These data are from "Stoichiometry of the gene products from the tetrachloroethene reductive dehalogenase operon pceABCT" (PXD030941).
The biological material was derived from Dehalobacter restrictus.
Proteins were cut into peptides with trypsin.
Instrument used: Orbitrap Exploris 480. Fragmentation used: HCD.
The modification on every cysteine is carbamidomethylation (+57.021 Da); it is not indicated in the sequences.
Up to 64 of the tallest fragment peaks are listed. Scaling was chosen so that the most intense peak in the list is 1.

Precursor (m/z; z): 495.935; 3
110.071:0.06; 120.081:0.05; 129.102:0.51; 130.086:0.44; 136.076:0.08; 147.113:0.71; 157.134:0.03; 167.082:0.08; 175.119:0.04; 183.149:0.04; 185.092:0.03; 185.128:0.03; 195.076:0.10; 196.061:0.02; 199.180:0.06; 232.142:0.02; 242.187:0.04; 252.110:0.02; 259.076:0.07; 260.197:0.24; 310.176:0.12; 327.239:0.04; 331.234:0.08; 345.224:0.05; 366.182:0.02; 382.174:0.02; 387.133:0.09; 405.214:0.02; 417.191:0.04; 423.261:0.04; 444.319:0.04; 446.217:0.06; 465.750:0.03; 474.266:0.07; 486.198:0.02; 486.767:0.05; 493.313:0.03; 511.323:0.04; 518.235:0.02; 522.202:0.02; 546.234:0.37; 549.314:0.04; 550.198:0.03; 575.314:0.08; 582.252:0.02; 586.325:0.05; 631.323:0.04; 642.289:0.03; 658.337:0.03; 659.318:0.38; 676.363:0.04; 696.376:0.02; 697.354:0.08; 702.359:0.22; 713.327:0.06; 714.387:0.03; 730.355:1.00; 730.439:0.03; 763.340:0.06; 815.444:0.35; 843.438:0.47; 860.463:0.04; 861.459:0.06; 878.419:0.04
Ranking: unknown
Neutral mass: 1484.783 Da